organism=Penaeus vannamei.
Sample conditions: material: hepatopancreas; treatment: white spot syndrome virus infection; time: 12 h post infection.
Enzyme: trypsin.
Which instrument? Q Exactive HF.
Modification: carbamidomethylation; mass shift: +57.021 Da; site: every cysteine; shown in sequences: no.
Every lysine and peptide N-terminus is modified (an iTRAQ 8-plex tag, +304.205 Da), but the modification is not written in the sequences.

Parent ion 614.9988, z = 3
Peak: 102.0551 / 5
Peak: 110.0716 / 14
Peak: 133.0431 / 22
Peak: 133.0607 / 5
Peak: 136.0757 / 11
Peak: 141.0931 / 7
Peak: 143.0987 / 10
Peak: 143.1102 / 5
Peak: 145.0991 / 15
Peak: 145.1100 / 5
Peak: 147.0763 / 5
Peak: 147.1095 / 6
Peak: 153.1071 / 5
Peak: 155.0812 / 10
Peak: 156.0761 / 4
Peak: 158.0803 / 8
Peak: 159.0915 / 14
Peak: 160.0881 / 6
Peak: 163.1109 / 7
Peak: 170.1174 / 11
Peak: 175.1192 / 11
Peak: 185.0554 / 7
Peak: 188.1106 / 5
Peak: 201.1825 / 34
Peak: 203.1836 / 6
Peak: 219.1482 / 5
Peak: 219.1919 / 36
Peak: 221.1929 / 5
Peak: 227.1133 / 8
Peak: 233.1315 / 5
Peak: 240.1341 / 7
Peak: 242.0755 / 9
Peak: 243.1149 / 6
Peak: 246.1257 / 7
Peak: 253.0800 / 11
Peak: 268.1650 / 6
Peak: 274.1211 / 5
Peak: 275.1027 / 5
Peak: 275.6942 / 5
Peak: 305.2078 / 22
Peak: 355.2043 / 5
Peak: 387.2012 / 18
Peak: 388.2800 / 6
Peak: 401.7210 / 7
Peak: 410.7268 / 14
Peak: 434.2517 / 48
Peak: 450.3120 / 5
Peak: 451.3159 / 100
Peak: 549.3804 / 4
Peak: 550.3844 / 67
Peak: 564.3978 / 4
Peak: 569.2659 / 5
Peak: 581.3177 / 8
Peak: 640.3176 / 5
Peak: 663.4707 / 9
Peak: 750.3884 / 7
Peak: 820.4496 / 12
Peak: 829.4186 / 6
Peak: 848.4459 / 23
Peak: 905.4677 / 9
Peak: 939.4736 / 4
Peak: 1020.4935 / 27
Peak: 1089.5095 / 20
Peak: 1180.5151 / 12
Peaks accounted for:
102.0551 imm E
133.0431 imm C(cam)
275.6942 y2 2+
434.2517 b1
451.3159 y1
550.3844 y2
581.3177 b2
663.4707 y3
820.4496 a5
848.4459 b5
905.4677 b6
1020.4935 b7
1180.5151 b8
Putative IDs:
1. EFN[-17.0265]GLGDCLVK, favoured, 70%
Measured neutral mass: 1841.975 Da